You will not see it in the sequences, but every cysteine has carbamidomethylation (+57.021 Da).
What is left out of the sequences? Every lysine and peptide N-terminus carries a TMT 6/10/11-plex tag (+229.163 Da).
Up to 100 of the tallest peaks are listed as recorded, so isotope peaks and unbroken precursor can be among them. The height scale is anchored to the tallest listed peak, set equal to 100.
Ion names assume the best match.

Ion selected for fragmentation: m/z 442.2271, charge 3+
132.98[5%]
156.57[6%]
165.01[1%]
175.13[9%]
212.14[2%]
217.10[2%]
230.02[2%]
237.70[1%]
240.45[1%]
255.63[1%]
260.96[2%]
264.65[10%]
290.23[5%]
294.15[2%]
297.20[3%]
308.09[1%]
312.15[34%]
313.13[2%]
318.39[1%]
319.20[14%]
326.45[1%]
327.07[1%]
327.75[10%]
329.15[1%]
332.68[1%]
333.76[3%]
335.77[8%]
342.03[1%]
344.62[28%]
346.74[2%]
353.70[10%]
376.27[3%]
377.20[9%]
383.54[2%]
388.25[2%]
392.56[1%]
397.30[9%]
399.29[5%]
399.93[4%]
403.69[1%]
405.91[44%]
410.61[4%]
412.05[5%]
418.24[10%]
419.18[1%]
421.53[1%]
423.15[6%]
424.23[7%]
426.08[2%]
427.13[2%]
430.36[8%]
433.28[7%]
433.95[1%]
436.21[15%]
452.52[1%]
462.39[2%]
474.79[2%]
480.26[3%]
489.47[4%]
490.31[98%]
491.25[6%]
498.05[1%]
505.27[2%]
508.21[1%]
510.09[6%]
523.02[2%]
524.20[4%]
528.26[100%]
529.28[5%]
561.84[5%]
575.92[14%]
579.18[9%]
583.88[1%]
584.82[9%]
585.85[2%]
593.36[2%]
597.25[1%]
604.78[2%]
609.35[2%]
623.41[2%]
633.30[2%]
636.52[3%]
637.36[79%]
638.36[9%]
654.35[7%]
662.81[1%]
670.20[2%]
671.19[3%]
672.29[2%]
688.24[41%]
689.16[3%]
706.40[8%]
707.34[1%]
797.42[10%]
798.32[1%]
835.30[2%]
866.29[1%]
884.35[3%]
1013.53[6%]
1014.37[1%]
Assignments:
| m/z | ion |
|---|---|
| 175.13 | y1 +R |
| 312.15 | y2 +H |
| 156.57 | y2 2+ |
| 654.35 | y6 |
| 327.75 | y6 2+ |
| 835.30 | y7 +T[+79.9663] |
| 418.24 | y7 2+ |
| 474.79 | y8 2+ +L |
| 377.20 | b1 +M[+15.9949] |
| 490.31 | b2 +L |
| 671.19 | b3 +T[+79.9663] |
| 1013.53 | b7 |
| 575.92 | b8 2+ +H |
| 294.15 | y2-H2O |
| 637.36 | y6-NH3 |
| 797.42 | b5-H2O |
| 436.21 | parent-H2O 3+ |
| 491.25 | b2 iso1 |
| 638.36 | y6-NH3 iso1 |
| 798.32 | b5-H2O iso1 |
| 1014.37 | b7 iso1 |
Top candidate: M[+15.9949]LT[+79.9663]SGVVHR, 90%
Theoretical neutral mass: 1323.6573 Da | Mass error: +1.6 ppm | Bond coverage: 5 of 8 | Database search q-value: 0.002 | Taxon: Homo sapiens | Residues the ladder does not order: S4-V7

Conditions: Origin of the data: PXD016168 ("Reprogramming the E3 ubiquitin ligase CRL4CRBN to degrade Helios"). The sample under study is from Homo sapiens. Experimental condition: run type: fraction series; strain: Jurkat; material: cells; health: T-cell acute lymphoblastic leukemia cell line; time: 4 hours; tmt channels: vehicle (DMSO) x3, ALV1 1 µM, ALV2 1 µM; fraction: 1. enzyme=trypsin. Spectra were acquired by CID fragmentation; the instrument was Orbitrap Fusion Lumos. Fragment masses are of low resolution, good to about 0.5 m/z.